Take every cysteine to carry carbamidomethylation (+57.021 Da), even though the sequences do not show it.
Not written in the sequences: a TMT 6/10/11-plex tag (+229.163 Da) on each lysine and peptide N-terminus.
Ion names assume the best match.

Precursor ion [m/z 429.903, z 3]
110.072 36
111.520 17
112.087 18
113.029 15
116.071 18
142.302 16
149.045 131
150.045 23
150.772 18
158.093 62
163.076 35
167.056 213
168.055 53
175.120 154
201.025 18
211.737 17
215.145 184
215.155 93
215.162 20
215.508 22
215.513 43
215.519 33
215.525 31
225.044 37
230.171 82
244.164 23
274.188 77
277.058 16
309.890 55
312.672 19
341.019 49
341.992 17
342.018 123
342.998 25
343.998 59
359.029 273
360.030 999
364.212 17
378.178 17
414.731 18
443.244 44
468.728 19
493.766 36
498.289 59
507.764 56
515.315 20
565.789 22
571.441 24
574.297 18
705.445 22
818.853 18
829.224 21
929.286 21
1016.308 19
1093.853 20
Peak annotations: imm(R-17) 112.087, y(1)-17 158.093, y(1) 175.120, whole tag 230.171, y(2) 274.188, b(5)^2 414.731, b(6)^2 443.244, b(2)-17 498.289, b(7)^2 507.764, b(2) 515.315, y(5) 574.297
Top hit: REQANGEVR [probable, 90%]
Modifications: only the fixed ones | Formula: C49[13C]4H91N18[15N]O18 | Calculated monoisotopic mass: 1286.6894 Da | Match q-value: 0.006 | Residues whose order the peaks leave open: R1-E2, Q3-A4

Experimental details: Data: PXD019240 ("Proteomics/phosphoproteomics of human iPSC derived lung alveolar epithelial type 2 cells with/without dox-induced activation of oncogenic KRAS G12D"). The sample was obtained from Homo sapiens. Experimental condition: strain: iPSC line with NKX2-1 GFP and SFTPC tdTomato reporters; material: iPSC-derived alveolar epithelial type 2 cells; genotype: doxycycline-inducible KRAS G12D in AAVS1; extract: whole proteome; tmt mix: doxycycline vs vehicle. The protease used was trypsin. Source instrument: Q Exactive HF-X. Fragments with a clear isotope pattern were recalculated as singly charged ions.